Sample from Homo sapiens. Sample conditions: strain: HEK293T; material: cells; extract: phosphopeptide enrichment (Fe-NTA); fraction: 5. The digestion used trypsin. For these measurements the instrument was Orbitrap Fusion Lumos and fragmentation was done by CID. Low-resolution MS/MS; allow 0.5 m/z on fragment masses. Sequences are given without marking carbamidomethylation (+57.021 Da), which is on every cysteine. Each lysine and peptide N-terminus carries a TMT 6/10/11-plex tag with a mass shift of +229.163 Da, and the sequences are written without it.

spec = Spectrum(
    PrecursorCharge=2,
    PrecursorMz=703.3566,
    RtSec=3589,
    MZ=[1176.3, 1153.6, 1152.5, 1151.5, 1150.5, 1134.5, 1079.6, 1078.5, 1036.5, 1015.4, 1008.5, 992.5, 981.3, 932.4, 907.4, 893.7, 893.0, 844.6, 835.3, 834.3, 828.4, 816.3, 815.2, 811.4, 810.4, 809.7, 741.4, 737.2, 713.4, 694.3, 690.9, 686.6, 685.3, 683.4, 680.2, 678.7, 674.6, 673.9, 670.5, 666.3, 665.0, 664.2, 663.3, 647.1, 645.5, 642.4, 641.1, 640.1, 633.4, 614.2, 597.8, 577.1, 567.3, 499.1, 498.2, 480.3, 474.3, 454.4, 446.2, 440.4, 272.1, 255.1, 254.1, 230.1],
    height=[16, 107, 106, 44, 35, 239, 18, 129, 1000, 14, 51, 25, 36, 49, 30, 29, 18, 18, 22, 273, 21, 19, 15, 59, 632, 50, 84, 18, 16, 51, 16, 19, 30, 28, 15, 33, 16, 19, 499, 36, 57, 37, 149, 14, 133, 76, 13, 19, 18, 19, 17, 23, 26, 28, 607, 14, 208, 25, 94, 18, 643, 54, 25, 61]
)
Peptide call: PFPAVS(ph)PEPR, probability 0.99
Mods: phosphorylation on S6
Molecular formula: C59[13C]4H98N14[15N]O19P
Calculated monoisotopic mass: 1404.7006 Da
Error: -1.4 ppm
Matched intensity: 67%
Protein match: Chromosome alignment-maintaining phosphoprotein 1 (CHAMP1, Q96JM3)
Taxon: Homo sapiens
Measured neutral mass: 1404.699 Da
Fragment annotation: 254.1 y2-H2O, 255.1 y2-NH3, 272.1 y2, 446.2 a2, 474.3 b2, 498.2 y4, 499.1 y4 isotope, 567.3 y5-H3PO4, 642.4 b4, 666.3 y6-H3PO4, 694.3 p-H2O^2+, 741.4 b5, 810.4 b6-H3PO4, 811.4 b6-H3PO4 isotope, 834.3 y8-H3PO4, 907.4 b7-H3PO4, 932.4 y8, 981.3 y9-H3PO4, 1036.5 b8-H3PO4, 1134.5 b8